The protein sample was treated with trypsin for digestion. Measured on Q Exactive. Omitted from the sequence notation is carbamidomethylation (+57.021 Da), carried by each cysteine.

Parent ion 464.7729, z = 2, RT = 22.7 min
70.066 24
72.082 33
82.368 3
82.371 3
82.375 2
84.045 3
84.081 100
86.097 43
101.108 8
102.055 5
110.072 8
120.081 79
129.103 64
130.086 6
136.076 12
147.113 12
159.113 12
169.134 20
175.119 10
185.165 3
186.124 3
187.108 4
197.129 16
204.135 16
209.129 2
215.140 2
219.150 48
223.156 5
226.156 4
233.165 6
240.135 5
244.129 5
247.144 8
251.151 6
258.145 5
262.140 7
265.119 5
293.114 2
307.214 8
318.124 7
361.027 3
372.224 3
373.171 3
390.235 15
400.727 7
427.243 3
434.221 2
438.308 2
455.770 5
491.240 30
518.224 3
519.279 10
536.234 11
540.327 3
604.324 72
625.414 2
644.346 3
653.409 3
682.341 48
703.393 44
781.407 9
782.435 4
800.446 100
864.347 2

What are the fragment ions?
y1 +R: 175.119
y3 +VC: 434.221
y4 +G: 491.240
y5 +L: 604.324
y6 +V: 703.393
y7 +P: 800.446
y7²⁺: 400.727
b2 +KP: 226.156
b4 +VL: 438.308
y2-NH3: 318.124
b2-NH3: 209.129
b3-H2O: 307.214
a1: 101.108
p-H2O²⁺: 455.770
int. PV-CO: 169.134
int. PV: 197.129
Imm-P: 70.066
Imm-V: 72.082
Imm-K-NH3: 84.081
Imm-L/I: 86.097

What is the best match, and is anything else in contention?
KPVLGVCR
Chance of being right: 99%

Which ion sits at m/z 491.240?
The m/z 491.240 peak is y4, meaning the last 4 residues (GVCR), charge 1+.